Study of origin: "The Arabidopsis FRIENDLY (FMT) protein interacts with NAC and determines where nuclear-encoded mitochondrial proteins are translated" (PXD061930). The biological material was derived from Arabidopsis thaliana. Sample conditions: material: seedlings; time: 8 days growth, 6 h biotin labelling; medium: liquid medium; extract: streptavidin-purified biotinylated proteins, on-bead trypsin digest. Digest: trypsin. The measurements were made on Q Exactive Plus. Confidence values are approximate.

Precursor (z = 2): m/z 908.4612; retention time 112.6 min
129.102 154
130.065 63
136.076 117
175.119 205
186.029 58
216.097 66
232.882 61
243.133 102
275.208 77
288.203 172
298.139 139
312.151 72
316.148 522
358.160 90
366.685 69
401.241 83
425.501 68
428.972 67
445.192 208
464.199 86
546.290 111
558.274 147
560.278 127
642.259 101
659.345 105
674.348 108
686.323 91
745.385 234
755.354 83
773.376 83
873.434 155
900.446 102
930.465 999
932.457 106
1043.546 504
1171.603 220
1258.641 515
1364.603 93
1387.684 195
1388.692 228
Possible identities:
1. ISDLESQLGQAQEELR: firm, 99%
Modifications: none; Mass error: +3.8 ppm; Cleavages seen: 12 of 15
Annotated peaks:
129.102 154 ?
130.065 63 ?
136.076 117 ?
175.119 205 y(1)
186.029 58 ?
216.097 66 int. SQ
232.882 61 ?
243.133 102 int. LE
275.208 77 ?
288.203 172 y(2)
298.139 139 b(3)-18
312.151 72 ?
316.148 522 b(3)
358.160 90 int. DLE
366.685 69 ?
401.241 83 ?
425.501 68 ?
428.972 67 ?
445.192 208 int. SDLE
464.199 86 ?
546.290 111 y(4)
558.274 147 b(5)
560.278 127 ?
642.259 101 ?
659.345 105 ?
674.348 108 y(5)
686.323 91 ?
745.385 234 y(6)
755.354 83 b(7)-18
773.376 83 b(7)
873.434 155 y(7)
900.446 102 ?
930.465 999 y(8)
932.457 106 ?
1043.546 504 y(9)
1171.603 220 y(10)
1258.641 515 y(11)
1364.603 93 ?
1387.684 195 y(12)
1388.692 228 y(12) iso1